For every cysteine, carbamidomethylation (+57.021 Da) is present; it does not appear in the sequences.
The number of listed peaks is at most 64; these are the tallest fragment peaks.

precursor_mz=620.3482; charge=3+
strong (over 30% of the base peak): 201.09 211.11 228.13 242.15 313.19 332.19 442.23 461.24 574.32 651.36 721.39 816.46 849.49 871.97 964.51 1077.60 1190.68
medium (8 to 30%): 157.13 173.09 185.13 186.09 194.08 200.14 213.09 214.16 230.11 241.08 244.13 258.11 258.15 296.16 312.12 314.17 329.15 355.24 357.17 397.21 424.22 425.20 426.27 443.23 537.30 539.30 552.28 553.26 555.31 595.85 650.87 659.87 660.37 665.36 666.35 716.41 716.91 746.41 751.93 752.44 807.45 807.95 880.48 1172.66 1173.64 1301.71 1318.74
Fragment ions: 332.19 y3 +GQK, 461.24 y4 +E, 574.32 y5 +L, 721.39 y6 +F, 849.49 y7 +K, 964.51 y8 +D, 1077.60 y9 +L, 539.30 y9^2, 1190.68 y10 +L, 595.85 y10^2, 1318.74 y11 +Q, 659.87 y11^2, 716.41 y12^2 +L, 751.93 y13^2 +A, 816.46 y14^2 +E, 880.48 y15^2 +Q, 228.13 b2 +VQ, 357.17 b3 +E, 258.15 y2-NH3, 443.23 y4-H2O, 1172.66 y10-H2O, 1173.64 y10-NH3, 1301.71 y11-NH3, 650.87 y11-H2O^2, 651.36 y11-NH3^2, 807.45 y14-H2O^2, 807.95 y14-NH3^2, 871.97 y15-NH3^2, 211.11 b2-NH3, 200.14 a2, 157.13 internal AL-CO, 173.09 internal EA-CO, 185.13 internal AL, 186.09 internal GQ, 201.09 internal EA, 214.16 internal LQ-CO, 230.11 internal QE-CO, 242.15 internal LQ, 244.13 internal DK, 258.11 internal QE, 296.16 internal EAL-H2O, 313.19 internal ALQ, 314.17 internal EAL, 329.15 internal QEA, 355.24 internal LQL, 426.27 internal ALQL, 442.23 internal QEAL, 660.37 y11^2 iso1, 716.91 y12^2 iso1, 752.44 y13^2 iso1
Best candidate: VQEALQLLDKFLEGQK
Estimated confidence: 99%
PTMs: none; Elemental formula: C84H139N21O26; Mass error: +1.5 ppm; Intensity explained: 87%; Bonds covered: 13 of 15; Protein match: Glutathione S-transferase delta (GST delta, Q60GK5); Location: 132-147; Neutral mass: 1858.023 Da; Residues the ladder does not order: G14-K16

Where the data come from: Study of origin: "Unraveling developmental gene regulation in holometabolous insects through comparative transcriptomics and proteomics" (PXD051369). Source species: Bombyx mori. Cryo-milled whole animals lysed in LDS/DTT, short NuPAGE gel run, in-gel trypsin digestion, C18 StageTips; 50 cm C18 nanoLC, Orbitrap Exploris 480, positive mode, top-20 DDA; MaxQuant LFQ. Proteins were cut into peptides with trypsin. The peptide ions were fragmented by HCD; the mass spectrometer was Orbitrap Exploris 480.